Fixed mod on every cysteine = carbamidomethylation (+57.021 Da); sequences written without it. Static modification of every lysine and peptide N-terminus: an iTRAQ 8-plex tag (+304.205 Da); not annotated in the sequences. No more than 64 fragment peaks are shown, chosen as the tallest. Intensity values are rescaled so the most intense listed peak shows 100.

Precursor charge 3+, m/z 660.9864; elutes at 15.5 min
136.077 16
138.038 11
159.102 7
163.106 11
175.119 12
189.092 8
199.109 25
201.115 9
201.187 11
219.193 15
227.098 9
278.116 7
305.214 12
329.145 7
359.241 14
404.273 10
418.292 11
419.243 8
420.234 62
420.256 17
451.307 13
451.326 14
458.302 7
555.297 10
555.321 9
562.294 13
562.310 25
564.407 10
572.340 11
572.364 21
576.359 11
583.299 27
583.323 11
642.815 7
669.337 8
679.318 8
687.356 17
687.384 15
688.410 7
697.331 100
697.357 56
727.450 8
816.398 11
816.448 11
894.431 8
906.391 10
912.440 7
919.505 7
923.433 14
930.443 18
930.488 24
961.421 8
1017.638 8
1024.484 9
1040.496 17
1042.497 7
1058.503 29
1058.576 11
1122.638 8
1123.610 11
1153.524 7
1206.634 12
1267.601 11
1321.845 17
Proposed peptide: DYNPEQNEDNVLAR
Assignment confidence: 0.99
Modified residues: only the fixed ones; Theoretical neutral mass: 1979.9492 Da; Precursor mass error: -5.9 ppm; Explained intensity: 39%; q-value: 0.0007; Precursor neutral mass: 1979.937 Da
Labelled peaks: 136.077 (Imm-Y) | 175.119 (y1) | 329.145 (internal DNV) | 359.241 (y3) | 420.234 (b1) | 458.302 (y4) | 555.297 (a2) | 555.321 (y5-17) | 572.340 (y5) | 583.299 (b2) | 642.815 (y11^2) | 669.337 (a3) | 679.318 (b3-18) | 687.384 (y6) | 697.357 (b3) | 906.391 (b5-17) | 912.440 (y8-18) | 923.433 (b5) | 930.443 (y8) | 1040.496 (y9-18) | 1058.503 (y9) | 1267.601 (y11-17)

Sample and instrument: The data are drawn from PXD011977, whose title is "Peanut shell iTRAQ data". The material is from Arachis hypogaea. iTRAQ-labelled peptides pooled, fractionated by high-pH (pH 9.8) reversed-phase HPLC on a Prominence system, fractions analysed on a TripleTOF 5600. Sample details: run type: fraction series; material: shell; extract: high-pH reversed-phase peptide fraction; itraq channels: mixed treatment conditions. Enzyme: trypsin. Instrument: TripleTOF 5600.